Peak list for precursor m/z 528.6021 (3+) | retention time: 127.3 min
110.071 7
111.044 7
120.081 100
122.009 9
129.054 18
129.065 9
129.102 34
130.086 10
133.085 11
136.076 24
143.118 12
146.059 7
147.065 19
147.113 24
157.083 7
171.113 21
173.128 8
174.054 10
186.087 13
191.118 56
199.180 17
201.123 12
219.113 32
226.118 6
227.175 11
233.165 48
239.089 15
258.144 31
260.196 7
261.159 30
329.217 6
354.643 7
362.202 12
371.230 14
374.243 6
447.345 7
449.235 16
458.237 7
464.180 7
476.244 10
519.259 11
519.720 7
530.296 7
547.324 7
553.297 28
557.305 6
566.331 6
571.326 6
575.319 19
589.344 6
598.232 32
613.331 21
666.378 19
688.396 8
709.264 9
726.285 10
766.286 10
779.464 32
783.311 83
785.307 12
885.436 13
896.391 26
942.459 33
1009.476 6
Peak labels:
120.08 → imm(F)
129.10 → y1-H2O
130.09 → y1-NH3
143.12 → internal GL-CO
147.11 → y1
171.11 → internal GL
186.09 → internal GQ
191.12 → a2
199.18 → internal LL-CO
219.11 → b2
227.18 → internal LL
258.14 → y2-NH3
354.64 → y6-H2O(2+)
362.20 → y3
371.23 → internal SGLL
449.24 → y4
547.32 → a6
557.31 → b6-H2O
575.32 → b6
598.23 → y5
688.40 → b7
709.26 → y6-NH3
726.29 → y6
766.29 → y7-NH3
783.31 → y7
896.39 → y8
1009.48 → y9
Sequence: AFVSGLLIGQC[Methylthio]SSQK
Chance of being right: 0.99
Mass error: -0.2 ppm
Matched intensity: 56%
Bonds covered: 9 of 14
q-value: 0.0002

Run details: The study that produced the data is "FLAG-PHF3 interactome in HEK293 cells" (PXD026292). The sample was prepared from Homo sapiens. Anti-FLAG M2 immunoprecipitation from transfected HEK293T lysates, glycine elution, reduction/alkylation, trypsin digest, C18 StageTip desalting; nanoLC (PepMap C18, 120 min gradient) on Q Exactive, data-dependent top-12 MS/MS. Recorded for this sample: strain: HEK293T; material: cells (anti-FLAG immunoprecipitate); time: 48 h after transfection. Protein cleavage by trypsin. These are HCD spectra acquired on Q Exactive.